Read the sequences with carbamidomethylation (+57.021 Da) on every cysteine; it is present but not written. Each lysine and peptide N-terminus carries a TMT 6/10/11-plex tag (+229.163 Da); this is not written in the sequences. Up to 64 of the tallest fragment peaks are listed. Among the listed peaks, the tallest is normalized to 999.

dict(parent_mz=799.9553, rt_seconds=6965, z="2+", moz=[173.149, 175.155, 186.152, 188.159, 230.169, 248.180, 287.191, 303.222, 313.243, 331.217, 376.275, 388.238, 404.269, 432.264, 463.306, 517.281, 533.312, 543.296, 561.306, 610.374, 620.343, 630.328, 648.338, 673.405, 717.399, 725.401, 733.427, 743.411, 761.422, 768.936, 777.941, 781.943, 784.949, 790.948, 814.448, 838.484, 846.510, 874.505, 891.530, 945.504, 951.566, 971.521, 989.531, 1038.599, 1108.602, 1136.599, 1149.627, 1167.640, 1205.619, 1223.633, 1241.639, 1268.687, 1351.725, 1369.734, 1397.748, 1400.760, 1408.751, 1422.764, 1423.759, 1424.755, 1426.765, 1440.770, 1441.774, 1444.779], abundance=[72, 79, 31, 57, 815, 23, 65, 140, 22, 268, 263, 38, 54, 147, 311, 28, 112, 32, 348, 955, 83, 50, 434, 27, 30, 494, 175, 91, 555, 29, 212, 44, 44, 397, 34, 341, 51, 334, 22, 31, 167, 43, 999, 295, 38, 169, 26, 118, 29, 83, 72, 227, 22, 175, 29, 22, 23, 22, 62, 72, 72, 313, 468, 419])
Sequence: TTESLIDFSK
Certainty: secure
Calculated mass: 1597.8969 Da | Matched intensity: 76% | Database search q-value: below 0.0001 | Protein: 3-hydroxyacyl-CoA dehydrogenase (HADH, A0ABI7YAW0) | Species: Felis catus | Order not shown by the fragments: none
Peaks accounted for: 376.275 y1, 463.306 y2, 610.374 y3, 725.401 y4, 838.484 y5, 951.566 y6, 1038.599 y7, 1167.640 y8, 1268.687 y9, 331.217 b1, 432.264 b2, 561.306 b3, 648.338 b4, 761.422 b5, 874.505 b6, 989.531 b7, 1136.599 b8, 1223.633 b9, 1149.627 y8-18, 543.296 b3-18, 630.328 b4-18, 743.411 b5-18, 971.521 b7-18, 1205.619 b9-18, 303.222 a1, 404.269 a2, 533.312 a3, 620.343 a4, 733.427 a5, 846.510 a6, 1108.602 a8, 790.948 p-18^2, 230.169 tag ion

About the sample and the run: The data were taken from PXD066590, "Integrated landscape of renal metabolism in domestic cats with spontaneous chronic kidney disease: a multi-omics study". This sample is of Felis catus origin. Sample conditions: material: kidney cortex. Protein digestion was performed with trypsin. Run on Orbitrap Fusion Lumos.